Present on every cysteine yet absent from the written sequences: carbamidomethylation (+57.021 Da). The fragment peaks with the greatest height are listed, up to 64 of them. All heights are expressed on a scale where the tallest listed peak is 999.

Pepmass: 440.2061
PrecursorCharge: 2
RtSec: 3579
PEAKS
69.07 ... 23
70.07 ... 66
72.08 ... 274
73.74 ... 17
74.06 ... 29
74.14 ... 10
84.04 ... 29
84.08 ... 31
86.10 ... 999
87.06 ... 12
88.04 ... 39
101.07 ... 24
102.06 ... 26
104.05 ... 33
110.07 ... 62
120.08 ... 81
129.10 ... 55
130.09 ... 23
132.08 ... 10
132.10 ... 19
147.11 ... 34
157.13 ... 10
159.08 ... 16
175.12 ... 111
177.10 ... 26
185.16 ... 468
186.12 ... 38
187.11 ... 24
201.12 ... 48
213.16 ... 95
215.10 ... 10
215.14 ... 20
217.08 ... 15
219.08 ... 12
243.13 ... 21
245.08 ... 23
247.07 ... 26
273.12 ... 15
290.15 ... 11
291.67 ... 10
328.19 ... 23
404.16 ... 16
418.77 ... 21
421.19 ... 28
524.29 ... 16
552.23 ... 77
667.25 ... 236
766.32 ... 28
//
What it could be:
1. LVDMMDR (0.99)
Elemental formula: C35H62N10O12S2 | Theoretical neutral mass: 878.3990 Da | Mass error: -1.5 ppm | Intensity explained: 76% | Backbone bonds with an ion: 6 of 6 | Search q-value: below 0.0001 | Residues the ladder does not order: none
Annotated peaks:
72.08	immonium V
86.10	immonium L/I
88.04	immonium D
104.05	immonium M
175.12	y1
185.16	a2
187.11	int. VD-CO
213.16	b2
215.10	int. VD
219.08	int. DM-CO
247.07	int. DM
273.12	y2-NH3
290.15	y2
328.19	b3
404.16	y3-NH3
421.19	y3
552.23	y4
667.25	y5
766.32	y6

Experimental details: The material is from Nematostella vectensis. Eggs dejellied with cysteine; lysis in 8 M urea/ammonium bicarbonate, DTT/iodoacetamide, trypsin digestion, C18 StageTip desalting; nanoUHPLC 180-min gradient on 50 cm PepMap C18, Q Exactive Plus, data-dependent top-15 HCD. Proteins were digested with trypsin. Fragmentation was carried out by HCD.